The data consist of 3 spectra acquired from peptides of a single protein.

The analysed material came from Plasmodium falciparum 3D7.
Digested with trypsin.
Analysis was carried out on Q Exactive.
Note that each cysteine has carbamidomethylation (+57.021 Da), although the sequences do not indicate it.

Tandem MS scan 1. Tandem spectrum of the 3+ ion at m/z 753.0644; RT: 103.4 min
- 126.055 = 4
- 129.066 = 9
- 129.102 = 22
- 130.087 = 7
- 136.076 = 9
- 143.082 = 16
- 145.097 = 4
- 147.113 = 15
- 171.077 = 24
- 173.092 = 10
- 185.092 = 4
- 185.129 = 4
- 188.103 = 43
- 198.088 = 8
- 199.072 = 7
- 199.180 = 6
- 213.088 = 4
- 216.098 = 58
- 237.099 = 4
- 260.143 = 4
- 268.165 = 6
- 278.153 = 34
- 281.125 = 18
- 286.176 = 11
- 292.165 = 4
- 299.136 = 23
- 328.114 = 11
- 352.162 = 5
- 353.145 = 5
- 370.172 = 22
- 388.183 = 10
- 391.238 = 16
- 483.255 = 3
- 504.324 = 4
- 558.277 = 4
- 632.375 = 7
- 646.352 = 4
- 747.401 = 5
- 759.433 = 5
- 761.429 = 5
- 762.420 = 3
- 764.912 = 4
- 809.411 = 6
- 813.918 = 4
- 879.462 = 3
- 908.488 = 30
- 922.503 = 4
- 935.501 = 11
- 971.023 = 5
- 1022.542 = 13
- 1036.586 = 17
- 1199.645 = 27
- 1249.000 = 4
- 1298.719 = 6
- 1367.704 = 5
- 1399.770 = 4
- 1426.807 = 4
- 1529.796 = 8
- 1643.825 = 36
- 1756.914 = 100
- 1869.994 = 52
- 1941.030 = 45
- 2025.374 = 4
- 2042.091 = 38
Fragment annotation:
* 147.113 = y1+ +K
* 278.153 = y2+ +M
* 391.238 = y3+ +I
* 504.324 = y4+ +L
* 632.375 = y5+ +Q
* 761.429 = y6+ +E
* 908.488 = y7+ +F
* 1036.586 = y8+ +K
* 1199.645 = y9+ +Y
* 1298.719 = y10+ +V
* 1399.770 = y11+ +T
* 764.912 = y12++ +E
* 1643.825 = y13+ +D
* 1756.914 = y14+ +I
* 1869.994 = y15+ +I
* 935.501 = y15++
* 1941.030 = y16+ +A
* 971.023 = y16++
* 2042.091 = y17+ +T
* 216.098 = b2+ +NT
* 388.183 = b4+ +TA
* 129.102 = y1-H2O+
* 130.087 = y1-NH3+
* 260.143 = y2-H2O+
* 813.918 = y13-NH3++
* 198.088 = b2-H2O+
* 199.072 = b2-NH3+
* 299.136 = b3-H2O+
* 370.172 = b4-H2O+
* 483.255 = b5-H2O+
* 188.103 = a2+
* 747.401 = precursor-NH3+++
* 145.097 = int TA-CO
* 173.092 = int TA
* 185.129 = int AI
* 268.165 = int TAI-H2O
* 286.176 = int TAI
* 292.165 = int YK
* 136.076 = immonium Y
Suggested sequence: NTTAIIDETVYKFEQLIMK
Chance of being right: 99%

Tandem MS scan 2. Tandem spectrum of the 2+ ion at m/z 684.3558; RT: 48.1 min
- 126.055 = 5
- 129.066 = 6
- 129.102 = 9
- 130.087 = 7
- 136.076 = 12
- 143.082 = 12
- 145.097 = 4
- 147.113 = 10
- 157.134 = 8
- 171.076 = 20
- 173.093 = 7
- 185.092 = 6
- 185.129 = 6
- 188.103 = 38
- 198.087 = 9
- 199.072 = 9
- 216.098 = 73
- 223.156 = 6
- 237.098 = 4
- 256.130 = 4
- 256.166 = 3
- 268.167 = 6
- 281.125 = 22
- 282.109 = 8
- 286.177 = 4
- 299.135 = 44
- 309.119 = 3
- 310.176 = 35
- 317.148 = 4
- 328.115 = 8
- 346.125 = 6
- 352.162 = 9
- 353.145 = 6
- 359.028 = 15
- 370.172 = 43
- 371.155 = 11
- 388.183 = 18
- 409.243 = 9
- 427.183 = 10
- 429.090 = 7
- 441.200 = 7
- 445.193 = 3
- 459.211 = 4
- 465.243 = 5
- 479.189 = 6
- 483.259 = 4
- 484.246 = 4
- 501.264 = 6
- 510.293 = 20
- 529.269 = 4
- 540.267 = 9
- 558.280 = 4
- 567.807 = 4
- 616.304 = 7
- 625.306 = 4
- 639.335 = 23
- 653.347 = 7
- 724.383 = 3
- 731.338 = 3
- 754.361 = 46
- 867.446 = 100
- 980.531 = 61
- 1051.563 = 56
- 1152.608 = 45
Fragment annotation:
* 147.113 = y1+ +K
* 310.176 = y2+ +Y
* 409.243 = y3+ +V
* 510.293 = y4+ +T
* 639.335 = y5+ +E
* 754.361 = y6+ +D
* 867.446 = y7+ +I
* 980.531 = y8+ +I
* 1051.563 = y9+ +A
* 1152.608 = y10+ +T
* 216.098 = b2+ +NT
* 317.148 = b3+ +T
* 388.183 = b4+ +A
* 501.264 = b5+ +I
* 129.102 = y1-H2O+
* 130.087 = y1-NH3+
* 567.807 = y10-H2O++
* 198.087 = b2-H2O+
* 199.072 = b2-NH3+
* 299.135 = b3-H2O+
* 370.172 = b4-H2O+
* 371.155 = b4-NH3+
* 483.259 = b5-H2O+
* 188.103 = a2+
* 145.097 = int TA-CO
* 157.134 = int AI-CO
* 173.093 = int TA
* 185.129 = int AI
* 268.167 = int TAI-H2O
* 286.177 = int TAI
* 328.115 = int DET-H2O
* 346.125 = int DET
* 445.193 = int DETV
* 459.211 = int IDET
* 136.076 = immonium Y
Suggested sequence: NTTAIIDETVYK
Chance of being right: 99%

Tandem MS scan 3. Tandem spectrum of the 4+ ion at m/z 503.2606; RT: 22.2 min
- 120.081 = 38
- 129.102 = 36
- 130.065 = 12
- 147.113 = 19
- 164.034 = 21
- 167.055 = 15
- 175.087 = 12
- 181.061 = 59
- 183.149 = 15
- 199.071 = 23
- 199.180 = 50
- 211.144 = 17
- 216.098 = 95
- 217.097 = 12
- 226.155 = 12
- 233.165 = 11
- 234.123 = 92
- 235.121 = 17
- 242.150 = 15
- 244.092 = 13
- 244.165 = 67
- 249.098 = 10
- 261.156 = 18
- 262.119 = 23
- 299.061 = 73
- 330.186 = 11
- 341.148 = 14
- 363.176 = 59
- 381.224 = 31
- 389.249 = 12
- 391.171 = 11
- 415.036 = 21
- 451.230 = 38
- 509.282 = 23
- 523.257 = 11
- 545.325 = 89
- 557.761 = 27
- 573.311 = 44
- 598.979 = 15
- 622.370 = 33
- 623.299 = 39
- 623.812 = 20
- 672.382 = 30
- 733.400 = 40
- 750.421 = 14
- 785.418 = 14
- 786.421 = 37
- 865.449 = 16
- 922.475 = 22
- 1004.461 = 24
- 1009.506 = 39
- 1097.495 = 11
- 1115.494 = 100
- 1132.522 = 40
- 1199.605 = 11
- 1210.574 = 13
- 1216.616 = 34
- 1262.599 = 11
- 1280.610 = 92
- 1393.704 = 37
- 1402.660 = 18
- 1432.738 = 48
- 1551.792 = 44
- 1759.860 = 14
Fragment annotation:
* 147.113 = y1+ +K
* 244.165 = y2+ +P
* 381.224 = y3+ +H
* 509.282 = y4+ +Q
* 622.370 = y5+ +L
* 750.421 = y6+ +Q
* 865.449 = y7+ +D
* 922.475 = y8+ +G
* 1009.506 = y9+ +S
* 1432.738 = y13+
* 785.418 = y14++ +H
* 598.979 = y16+++ +PQ
* 216.098 = b2+ +SQ
* 129.102 = y1-H2O+
* 226.155 = y2-H2O+
* 733.400 = y6-NH3+
* 1551.792 = y14-H2O+
* 199.071 = b2-NH3+
* 363.176 = int PQH
* 573.311 = int PQHPL
* 672.382 = int PQHPLV
Suggested sequence: SQPQHPLVNSGDQLQHPK
Chance of being right: 99%

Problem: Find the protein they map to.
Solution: Merozoite surface protein 10 (PF3D7_0620400, C6KT44).

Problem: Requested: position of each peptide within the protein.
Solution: SQPQHPLVNSGDQLQHPK (341-358), NTTAIIDETVYK (380-391), NTTAIIDETVYKFEQLIMK (380-398).

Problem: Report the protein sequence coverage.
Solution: 7% coverage, from 37 of 525 residues.